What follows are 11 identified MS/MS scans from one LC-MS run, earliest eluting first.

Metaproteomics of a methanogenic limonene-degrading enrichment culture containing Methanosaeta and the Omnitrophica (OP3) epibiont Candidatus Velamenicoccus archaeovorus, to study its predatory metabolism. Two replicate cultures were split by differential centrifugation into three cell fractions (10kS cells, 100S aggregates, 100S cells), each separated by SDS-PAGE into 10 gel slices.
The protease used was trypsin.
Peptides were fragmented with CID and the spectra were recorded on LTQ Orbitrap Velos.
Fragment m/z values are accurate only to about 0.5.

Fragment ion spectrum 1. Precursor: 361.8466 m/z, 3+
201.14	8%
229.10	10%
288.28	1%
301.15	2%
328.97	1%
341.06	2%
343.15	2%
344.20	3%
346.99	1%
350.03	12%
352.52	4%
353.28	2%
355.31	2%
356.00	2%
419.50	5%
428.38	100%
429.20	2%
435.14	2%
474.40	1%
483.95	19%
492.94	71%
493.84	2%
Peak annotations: 201.14 = a2 | 229.10 = b2 | 428.38 = y6 2+ | 483.95 = y7-H2O 2+ | 492.94 = y7 2+
Assignment: VEC[Propionamide]NTYKR
Match probability: 90%
PTMs: propionamide on C3 | Calculated mass: 1082.5179 Da | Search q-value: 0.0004 | Residues the ladder does not order: C3-R8

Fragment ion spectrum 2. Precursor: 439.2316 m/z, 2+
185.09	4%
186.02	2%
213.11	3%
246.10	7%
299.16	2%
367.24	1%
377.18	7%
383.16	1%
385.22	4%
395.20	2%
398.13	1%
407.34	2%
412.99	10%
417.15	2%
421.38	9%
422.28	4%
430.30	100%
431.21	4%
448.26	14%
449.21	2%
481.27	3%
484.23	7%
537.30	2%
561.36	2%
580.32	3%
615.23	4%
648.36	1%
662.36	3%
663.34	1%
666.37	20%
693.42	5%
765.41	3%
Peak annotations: 246.10 = y2 | 299.16 = b3-H2O | 377.18 = y3 | 430.30 = precursor-H2O 2+ | 448.26 = y4 | 449.21 = y4 isotope | 484.23 = b5-NH3 | 561.36 = y5 | 615.23 = b6-NH3 | 662.36 = y6 | 663.34 = y6 isotope
Assignment: QSTIAMAR
Match probability: 99%
PTMs: none | Calculated mass: 876.4487 Da | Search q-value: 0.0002 | Residues the ladder does not order: Q1-S2, A7-R8

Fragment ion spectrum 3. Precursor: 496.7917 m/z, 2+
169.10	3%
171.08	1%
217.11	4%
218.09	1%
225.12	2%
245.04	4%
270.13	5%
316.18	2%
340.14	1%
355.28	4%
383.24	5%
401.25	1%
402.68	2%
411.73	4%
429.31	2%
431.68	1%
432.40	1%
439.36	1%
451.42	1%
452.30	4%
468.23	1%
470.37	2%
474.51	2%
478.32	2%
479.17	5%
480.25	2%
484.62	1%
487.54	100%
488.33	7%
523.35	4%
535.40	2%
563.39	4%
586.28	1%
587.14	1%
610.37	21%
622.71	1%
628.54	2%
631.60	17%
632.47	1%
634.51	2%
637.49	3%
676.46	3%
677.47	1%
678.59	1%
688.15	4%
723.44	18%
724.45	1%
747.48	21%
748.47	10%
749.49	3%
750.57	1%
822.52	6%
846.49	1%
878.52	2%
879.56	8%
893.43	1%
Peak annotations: 270.13 = b3 | 355.28 = a4 | 383.24 = b4 | 411.73 = y8 2+ | 487.54 = precursor-H2O 2+ | 610.37 = y6 | 676.46 = a7 | 723.44 = y7 | 724.45 = y7 isotope | 747.48 = a8 | 822.52 = y8 | 879.56 = y9
Assignment: IGVLSAYAAK
Match probability: 99%
PTMs: none | Calculated mass: 991.5702 Da | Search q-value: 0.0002 | Residues the ladder does not order: S5-K10

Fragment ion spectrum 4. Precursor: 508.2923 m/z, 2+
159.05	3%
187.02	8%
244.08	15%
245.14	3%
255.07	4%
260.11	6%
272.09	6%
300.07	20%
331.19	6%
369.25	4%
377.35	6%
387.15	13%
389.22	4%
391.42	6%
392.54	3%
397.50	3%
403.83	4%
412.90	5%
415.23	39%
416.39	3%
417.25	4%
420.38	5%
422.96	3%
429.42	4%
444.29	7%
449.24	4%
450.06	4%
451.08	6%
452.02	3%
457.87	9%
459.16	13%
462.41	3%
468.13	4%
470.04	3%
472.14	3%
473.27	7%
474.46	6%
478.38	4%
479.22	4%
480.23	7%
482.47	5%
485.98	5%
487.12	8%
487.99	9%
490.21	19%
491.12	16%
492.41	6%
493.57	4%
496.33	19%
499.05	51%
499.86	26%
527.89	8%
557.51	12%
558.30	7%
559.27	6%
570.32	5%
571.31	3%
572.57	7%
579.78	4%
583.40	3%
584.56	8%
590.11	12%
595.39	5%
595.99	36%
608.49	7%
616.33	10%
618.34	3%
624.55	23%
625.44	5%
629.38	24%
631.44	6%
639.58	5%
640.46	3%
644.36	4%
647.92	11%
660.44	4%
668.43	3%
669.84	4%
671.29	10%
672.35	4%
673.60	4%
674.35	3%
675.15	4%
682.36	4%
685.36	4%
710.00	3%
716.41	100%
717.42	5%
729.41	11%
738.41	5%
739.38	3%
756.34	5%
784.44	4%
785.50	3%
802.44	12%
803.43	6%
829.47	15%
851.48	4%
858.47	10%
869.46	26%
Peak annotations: 159.05 = a2 | 187.02 = b2 | 260.11 = y2 | 272.09 = a3 | 300.07 = b3 | 331.19 = y3 | 369.25 = b4-H2O | 387.15 = b4 | 415.23 = y8 2+ | 459.16 = y4 | 499.05 = precursor-H2O 2+ | 629.38 = y6 | 685.36 = b7 | 716.41 = y7 | 717.42 = y7 isotope | 738.41 = b8-H2O | 756.34 = b8 | 829.47 = y8 | 851.48 = b9-H2O | 869.46 = b9
Assignment: DAISGIQAIK
Match probability: 99%
PTMs: none | Calculated mass: 1014.5710 Da | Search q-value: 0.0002 | Residues the ladder does not order: D1-A2, G5-I6

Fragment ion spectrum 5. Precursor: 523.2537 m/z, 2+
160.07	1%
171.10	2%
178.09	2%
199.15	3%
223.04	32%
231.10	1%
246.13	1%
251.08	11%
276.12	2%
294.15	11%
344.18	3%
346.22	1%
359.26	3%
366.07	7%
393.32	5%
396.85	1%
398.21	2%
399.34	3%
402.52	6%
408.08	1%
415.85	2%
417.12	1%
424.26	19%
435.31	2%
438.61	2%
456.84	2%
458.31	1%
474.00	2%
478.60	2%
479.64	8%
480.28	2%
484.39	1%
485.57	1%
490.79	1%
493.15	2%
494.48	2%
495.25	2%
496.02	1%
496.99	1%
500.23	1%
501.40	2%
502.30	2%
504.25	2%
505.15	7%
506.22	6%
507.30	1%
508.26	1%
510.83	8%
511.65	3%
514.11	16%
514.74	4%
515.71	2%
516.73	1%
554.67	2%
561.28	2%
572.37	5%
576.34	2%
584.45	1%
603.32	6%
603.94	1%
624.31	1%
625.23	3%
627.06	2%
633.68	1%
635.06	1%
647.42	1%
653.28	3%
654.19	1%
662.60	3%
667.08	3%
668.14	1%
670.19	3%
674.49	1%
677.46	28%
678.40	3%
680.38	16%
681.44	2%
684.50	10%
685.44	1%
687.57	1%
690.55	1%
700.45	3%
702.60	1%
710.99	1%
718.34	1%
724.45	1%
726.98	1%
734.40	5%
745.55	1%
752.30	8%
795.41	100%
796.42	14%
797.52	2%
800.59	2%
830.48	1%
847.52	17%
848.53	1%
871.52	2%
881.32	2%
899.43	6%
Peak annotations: 223.04 = a2 | 251.08 = b2 | 294.15 = y2 | 366.07 = b3 | 393.32 = y3 | 514.11 = precursor-H2O 2+ | 625.23 = a5 | 653.28 = b5 | 654.19 = b5 isotope | 680.38 = y5 | 681.44 = y5 isotope | 734.40 = b6-H2O | 752.30 = b6 | 795.41 = y6 | 796.42 = y6 isotope | 881.32 = b7-H2O | 899.43 = b7
Assignment: SYDC[Propionamide]LVFK
Match probability: 99%
PTMs: propionamide on C4 | Calculated mass: 1044.4950 Da | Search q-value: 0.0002 | Residues the ladder does not order: S1-Y2, C4-L5

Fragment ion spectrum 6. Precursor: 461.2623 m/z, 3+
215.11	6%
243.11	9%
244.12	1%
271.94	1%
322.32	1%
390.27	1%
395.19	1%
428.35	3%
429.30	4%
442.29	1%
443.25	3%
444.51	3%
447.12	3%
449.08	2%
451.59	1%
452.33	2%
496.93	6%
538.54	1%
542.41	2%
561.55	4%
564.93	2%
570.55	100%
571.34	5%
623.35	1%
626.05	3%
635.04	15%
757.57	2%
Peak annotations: 243.11 = b2 | 429.30 = y4 | 447.12 = y8 2+ | 542.41 = y5 | 570.55 = y10 2+ | 626.05 = y11-H2O 2+ | 635.04 = y11 2+
Assignment: LEFVSYTLGKPK
Match probability: 99%
PTMs: none | Calculated mass: 1380.7653 Da | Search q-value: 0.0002 | Residues the ladder does not order: F3-V4, S5-T7, G9-K12

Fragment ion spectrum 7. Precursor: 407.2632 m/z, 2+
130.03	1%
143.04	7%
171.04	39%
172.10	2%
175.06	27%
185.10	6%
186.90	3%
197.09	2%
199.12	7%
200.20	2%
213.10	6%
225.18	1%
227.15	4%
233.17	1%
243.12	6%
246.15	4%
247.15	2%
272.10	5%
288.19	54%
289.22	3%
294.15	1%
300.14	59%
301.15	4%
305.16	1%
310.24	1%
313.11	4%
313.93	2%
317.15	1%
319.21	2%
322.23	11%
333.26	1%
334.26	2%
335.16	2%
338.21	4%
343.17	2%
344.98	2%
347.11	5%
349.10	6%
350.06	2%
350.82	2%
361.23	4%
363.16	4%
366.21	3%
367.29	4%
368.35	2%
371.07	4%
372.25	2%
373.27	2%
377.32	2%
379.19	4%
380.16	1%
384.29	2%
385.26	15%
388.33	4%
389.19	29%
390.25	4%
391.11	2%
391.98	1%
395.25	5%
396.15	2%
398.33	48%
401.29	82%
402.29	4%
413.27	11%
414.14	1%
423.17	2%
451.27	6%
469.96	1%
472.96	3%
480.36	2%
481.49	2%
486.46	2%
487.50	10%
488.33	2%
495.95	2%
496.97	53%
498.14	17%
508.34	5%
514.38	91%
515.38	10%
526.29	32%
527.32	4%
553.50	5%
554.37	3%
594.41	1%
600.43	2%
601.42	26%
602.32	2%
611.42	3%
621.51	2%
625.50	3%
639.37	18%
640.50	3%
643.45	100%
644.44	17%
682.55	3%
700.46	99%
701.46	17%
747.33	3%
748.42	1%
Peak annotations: 143.04 = a2 | 171.04 = b2 | 175.06 = y1 | 272.10 = a3 | 288.19 = y2 | 300.14 = b3 | 322.23 = y5 2+ | 384.29 = y3-NH3 | 385.26 = a4 | 395.25 = b4-H2O | 398.33 = precursor-H2O 2+ | 401.29 = y3 | 402.29 = y3 isotope | 413.27 = b4 | 414.14 = b4 isotope | 508.34 = b5-H2O | 514.38 = y4 | 515.38 = y4 isotope | 526.29 = b5 | 527.32 = b5 isotope | 611.42 = a6 | 639.37 = b6 | 640.50 = b6 isotope | 643.45 = y5 | 644.44 = y5 isotope | 700.46 = y6 | 701.46 = y6 isotope
Assignment: LGELLLR
Match probability: 90%
Not ruled out: IGEIILR, 5%
Mass alone cannot separate the I and L versions.
PTMs: none | Calculated mass: 812.5120 Da | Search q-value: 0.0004 | Residues the ladder does not order: none

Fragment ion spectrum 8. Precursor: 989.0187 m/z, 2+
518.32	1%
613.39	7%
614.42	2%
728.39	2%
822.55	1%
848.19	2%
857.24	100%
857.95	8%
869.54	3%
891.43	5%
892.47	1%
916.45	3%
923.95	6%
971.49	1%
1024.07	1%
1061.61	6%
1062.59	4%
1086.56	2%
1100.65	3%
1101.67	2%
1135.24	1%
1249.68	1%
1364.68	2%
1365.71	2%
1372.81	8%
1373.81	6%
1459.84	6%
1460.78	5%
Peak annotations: 518.32 = b5 | 613.39 = y6 | 614.42 = y6 isotope | 728.39 = y7 | 848.19 = y17-H2O 2+ | 857.24 = y17 2+ | 891.43 = y8 | 892.47 = y8 isotope | 916.45 = b9 | 1061.61 = y10 | 1062.59 = y10 isotope | 1086.56 = b11 | 1249.68 = b12 | 1364.68 = b13 | 1365.71 = b13 isotope | 1372.81 = y13 | 1373.81 = y13 isotope | 1459.84 = y14 | 1460.78 = y14 isotope
Assignment: TYPGVSPTIAVYDPQGALK
Match probability: 90%
PTMs: none | Calculated mass: 1976.0255 Da | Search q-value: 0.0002 | Residues the ladder does not order: T1-Y2, P3-V5, P7-I9, A10-V11, P14-K19

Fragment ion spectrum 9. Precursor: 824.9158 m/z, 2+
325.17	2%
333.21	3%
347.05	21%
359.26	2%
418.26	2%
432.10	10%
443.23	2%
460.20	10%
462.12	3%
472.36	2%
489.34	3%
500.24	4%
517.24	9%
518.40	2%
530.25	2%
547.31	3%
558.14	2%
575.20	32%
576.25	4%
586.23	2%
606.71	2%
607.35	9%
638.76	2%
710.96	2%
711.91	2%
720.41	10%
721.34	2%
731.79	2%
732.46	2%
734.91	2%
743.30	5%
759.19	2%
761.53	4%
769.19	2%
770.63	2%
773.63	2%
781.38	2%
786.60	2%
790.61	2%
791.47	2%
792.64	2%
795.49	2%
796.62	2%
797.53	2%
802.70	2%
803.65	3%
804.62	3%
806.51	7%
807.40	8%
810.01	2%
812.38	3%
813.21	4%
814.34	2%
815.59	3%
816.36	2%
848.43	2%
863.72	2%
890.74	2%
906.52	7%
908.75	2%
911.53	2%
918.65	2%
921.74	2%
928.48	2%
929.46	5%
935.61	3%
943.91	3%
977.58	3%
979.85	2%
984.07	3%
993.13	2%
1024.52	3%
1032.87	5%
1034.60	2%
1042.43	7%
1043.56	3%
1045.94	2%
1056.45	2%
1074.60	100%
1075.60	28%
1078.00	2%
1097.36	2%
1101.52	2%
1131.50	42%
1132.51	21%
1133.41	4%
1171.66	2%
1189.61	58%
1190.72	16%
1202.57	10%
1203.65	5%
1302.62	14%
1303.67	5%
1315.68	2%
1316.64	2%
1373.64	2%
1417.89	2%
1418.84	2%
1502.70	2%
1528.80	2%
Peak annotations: 347.05 = b3 | 432.10 = a4 | 460.20 = b4 or y4 | 489.34 = y9 2+ | 547.31 = a5 | 558.14 = b5-NH3 | 575.20 = b5 | 576.25 = b5 isotope | 607.35 = y5 | 720.41 = y6 | 721.34 = y6 isotope | 743.30 = b7 | 812.38 = b8-H2O | 906.52 = y8 | 929.46 = b9 | 977.58 = y9 | 1024.52 = b10-H2O | 1042.43 = b10 | 1043.56 = b10 isotope | 1074.60 = y10 | 1075.60 = y10 isotope | 1189.61 = y11 | 1190.72 = y11 isotope | 1302.62 = b12 or y12 | 1417.89 = y13 | 1418.84 = y13 isotope
Assignment: C[Propionamide]GDIDPASVIFLAEK
Match probability: 99%
PTMs: propionamide on C1 | Calculated mass: 1647.8178 Da | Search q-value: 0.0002 | Residues the ladder does not order: C1-G2, S8-V9, F11-K15

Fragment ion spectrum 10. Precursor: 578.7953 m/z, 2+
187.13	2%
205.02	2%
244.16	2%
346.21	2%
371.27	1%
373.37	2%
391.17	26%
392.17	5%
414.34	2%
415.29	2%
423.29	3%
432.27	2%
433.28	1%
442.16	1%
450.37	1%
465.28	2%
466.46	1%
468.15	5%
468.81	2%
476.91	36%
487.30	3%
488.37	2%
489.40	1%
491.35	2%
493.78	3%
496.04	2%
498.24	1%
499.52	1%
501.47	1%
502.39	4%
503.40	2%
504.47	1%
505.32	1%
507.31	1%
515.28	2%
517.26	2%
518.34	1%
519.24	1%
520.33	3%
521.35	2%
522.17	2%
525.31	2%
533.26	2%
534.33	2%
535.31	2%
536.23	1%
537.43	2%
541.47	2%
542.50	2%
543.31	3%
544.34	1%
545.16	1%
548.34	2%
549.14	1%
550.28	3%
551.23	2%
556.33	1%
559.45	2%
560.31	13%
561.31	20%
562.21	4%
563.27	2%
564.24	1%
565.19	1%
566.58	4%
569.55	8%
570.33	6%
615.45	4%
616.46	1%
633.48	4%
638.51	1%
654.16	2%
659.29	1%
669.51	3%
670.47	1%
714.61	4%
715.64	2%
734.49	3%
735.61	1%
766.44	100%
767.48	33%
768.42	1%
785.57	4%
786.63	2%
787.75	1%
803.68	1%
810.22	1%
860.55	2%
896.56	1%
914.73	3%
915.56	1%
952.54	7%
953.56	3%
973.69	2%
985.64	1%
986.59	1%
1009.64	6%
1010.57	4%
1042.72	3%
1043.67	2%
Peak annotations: 187.13 = b2-H2O | 391.17 = b3 | 392.17 = b3 isotope | 423.29 = y3 | 476.91 = y7 2+ | 669.51 = y5 | 670.47 = y5 isotope | 734.49 = b6 | 735.61 = b6 isotope | 766.44 = y6 | 767.48 = y6 isotope | 952.54 = y7 | 953.56 = y7 isotope | 1009.64 = y8 | 1010.57 = b8
Assignment: FGWPVFFEK
Match probability: 99%
PTMs: none | Calculated mass: 1155.5753 Da | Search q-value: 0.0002 | Residues the ladder does not order: V5-F6, F7-E8

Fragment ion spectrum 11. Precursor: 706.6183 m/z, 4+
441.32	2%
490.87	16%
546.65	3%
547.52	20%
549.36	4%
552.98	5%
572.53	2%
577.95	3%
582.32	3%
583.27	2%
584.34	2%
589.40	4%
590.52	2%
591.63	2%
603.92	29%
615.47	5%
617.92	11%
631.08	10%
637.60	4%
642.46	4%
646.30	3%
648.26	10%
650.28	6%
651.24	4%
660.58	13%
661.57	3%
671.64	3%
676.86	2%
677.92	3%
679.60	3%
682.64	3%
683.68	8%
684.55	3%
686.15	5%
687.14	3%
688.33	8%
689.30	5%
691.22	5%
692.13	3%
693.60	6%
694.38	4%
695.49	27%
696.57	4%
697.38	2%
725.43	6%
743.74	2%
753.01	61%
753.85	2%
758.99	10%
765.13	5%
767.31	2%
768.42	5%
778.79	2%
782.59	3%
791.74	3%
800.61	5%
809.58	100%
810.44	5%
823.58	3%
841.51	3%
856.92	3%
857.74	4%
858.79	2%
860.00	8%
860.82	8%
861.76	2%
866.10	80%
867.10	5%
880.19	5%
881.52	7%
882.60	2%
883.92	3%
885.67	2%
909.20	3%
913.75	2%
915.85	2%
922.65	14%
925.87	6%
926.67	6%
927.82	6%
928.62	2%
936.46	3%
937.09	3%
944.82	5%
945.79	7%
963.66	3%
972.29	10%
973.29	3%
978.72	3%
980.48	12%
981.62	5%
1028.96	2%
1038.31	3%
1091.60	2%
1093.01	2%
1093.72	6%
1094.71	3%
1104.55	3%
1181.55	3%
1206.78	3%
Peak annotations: 490.87 = b9 2+ | 547.52 = b10 2+ | 549.36 = y4 | 603.92 = b11 2+ | 631.08 = y10 2+ | 650.28 = y5 | 660.58 = b12 2+ | 695.49 = y11 2+ | 753.01 = y12 2+ | 768.42 = b7 | 809.58 = y13 2+ | 866.10 = y14 2+ or y22 3+ | 881.52 = b8 | 882.60 = b8 isotope | 922.65 = y15 2+ | 972.29 = y16 2+ | 980.48 = b9 | 981.62 = b9 isotope | 1093.72 = b10 | 1094.71 = b10 isotope | 1104.55 = y9 | 1206.78 = b11
Assignment: NNPETVLIVLLIDERPEEVTDMQR
Match probability: 99%
PTMs: none | Calculated mass: 2822.4484 Da | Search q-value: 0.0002 | Residues the ladder does not order: N1-L7, P16-V19, D21-R24